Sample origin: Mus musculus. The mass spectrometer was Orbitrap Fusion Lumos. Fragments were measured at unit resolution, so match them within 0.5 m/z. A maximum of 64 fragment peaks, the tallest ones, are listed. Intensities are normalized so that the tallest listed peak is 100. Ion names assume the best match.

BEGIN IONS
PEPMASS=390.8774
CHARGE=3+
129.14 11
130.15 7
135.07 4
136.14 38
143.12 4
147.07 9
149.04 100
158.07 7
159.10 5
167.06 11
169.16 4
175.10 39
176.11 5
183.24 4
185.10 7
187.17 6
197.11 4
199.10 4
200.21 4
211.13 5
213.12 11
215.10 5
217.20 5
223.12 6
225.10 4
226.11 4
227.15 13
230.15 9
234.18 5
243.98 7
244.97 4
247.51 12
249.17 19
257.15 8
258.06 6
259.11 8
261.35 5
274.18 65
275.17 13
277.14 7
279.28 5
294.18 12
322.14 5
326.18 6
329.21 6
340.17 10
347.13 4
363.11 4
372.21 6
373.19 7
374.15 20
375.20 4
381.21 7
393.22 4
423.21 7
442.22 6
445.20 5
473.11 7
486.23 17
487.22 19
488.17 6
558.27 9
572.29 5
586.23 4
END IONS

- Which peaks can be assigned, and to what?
  175.10	y1 +R
274.18	y2 +V
486.23	y4 +PD
211.13	b2 +IP
340.17	b3 +E
487.22	b4 +M[Oxidation]
586.23	b5 +V
322.14	b3-H2O
488.17	b4 M+1

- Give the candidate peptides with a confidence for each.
  IPEM[Oxidation]VVPDVR
Confidence: 99%

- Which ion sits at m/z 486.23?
  You are looking at y4 at m/z 486.23, which corresponds to the last 4 residues (PDVR), charge 1+.

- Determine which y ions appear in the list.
  y1, y2 and y4.

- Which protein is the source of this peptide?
  Periaxin (Prx, O55103), residues 482 to 491.

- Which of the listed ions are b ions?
  b2, b3, b4 and b5.